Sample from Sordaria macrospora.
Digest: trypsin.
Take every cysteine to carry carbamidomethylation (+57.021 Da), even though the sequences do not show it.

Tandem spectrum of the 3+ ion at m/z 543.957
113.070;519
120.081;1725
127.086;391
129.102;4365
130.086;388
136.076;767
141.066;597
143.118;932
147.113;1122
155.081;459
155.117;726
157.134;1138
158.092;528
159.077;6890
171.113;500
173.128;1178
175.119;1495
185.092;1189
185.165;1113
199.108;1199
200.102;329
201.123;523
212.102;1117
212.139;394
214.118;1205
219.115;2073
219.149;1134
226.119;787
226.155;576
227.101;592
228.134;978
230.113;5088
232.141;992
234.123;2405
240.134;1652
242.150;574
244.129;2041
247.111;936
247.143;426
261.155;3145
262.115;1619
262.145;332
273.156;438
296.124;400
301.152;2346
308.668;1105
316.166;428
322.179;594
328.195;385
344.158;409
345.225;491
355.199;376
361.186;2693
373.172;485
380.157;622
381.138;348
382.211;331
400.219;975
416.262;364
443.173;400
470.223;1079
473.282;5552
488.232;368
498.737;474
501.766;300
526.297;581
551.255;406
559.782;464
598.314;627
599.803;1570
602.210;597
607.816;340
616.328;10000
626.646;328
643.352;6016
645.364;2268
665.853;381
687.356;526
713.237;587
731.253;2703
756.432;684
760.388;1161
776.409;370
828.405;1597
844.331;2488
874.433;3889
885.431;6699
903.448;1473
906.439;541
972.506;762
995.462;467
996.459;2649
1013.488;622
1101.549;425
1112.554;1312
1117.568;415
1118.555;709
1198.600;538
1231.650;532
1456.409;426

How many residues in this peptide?
A total of 17 residues.

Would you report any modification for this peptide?
Negative.

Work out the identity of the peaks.
141.066: b2-H2O | 158.092: y1-NH3 | 159.077: b2 | 175.119: y1 | 200.102: GAA internal | 212.102: b3-H2O | 230.113: b3 | 232.141: y2 | 242.150: AAV internal | 273.156: a4 | 301.152: b4 | 328.195: y3-NH3 | 345.225: y3 | 382.211: b5-H2O | 400.219: b5 | 416.262: y4 | 473.282: y5 | 501.766: y10 2+ | 607.816: b13 2+ | 645.364: y7 | 756.432: b8 | 760.388: y8 | 874.433: y9 | 1117.568: y11

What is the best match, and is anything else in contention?
TGAAVLDKNDTAGALGR (firm, 99%)
Probable co-eluting peptide: GTVNFVQGPDPKEDK, 3+, precursor 544.27. Ions: 147.113: y1 | 616.328: y5 | 828.405: y7 | 885.431: y8 | 1013.488: y9 | 1112.554: y10